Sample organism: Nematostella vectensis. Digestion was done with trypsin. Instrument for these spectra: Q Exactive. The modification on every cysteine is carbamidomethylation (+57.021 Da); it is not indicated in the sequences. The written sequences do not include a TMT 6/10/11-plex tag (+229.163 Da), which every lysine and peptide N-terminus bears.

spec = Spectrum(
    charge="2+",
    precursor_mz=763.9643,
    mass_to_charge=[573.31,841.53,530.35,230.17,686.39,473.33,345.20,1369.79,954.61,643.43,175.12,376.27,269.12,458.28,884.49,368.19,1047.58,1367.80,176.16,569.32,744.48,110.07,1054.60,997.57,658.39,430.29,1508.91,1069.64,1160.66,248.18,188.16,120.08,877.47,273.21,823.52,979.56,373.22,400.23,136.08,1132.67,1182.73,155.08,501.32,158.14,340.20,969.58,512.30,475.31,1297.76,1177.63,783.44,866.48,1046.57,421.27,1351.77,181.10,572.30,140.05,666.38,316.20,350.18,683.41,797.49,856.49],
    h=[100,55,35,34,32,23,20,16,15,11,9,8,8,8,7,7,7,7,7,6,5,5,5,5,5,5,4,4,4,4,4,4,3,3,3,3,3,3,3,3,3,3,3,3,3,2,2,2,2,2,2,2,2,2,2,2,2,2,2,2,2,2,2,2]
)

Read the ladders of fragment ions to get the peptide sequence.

Precursor m/z 763.9643, charge 2+, neutral mass 1525.914 Da.

y ladder, read from the C-terminal end, beginning with water plus a proton (19.018):
y1 376.27: +357.25 = K(+229.16)
y2 473.33: +97.06 = P
y3 530.35: +57.02 = G
y4 643.43: +113.08 = L/I
y5 744.48: +101.05 = T
y6 841.53: +97.05 = P
y7 954.61: +113.08 = L/I
y8 1069.64: +115.03 = D
y9 1182.73: +113.09 = L/I
Whole peptide (MH+) minus the last y ion: 344.19 = D with the terminal +229.16

Reading from the N-terminal end, the b series starts at a proton (1.007):
b1 345.20: +344.19 = D with the terminal +229.16
b2 458.28: +113.08 = L/I
b3 573.31: +115.03 = D
b4 686.39: +113.08 = L/I
b5 783.44: +97.05 = P
b6 884.49: +101.05 = T
b7 997.57: +113.08 = L/I
b8 1054.60: +57.03 = G
Subtracting water and the last b ion from MH+: 454.31 = possibly K(+229.16) + P

The peptide comes out as DLDIPTLGPK, calculated mass 1525.912 Da. Caveat: nothing in these steps tells L from I.

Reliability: high, 99%
Fragment assignments: {"b3": 573.31, "y6": 841.53, "y3": 530.35, "cleaved tag": 230.17, "b4": 686.39, "y2": 473.33, "b1": 345.20, "y7": 954.61, "y4": 643.43, "y1": 376.27, "b2": 458.28, "b6": 884.49, "y5": 744.48, "b8": 1054.60, "b7": 997.57, "a4": 658.39, "a2": 430.29, "y8": 1069.64, "y6-H2O": 823.52, "b7-H2O": 979.56, "y9": 1182.73, "internal GP": 155.08, "a7": 969.58, "b5": 783.44, "b6-H2O": 866.48, "y6++": 421.27, "a6": 856.49}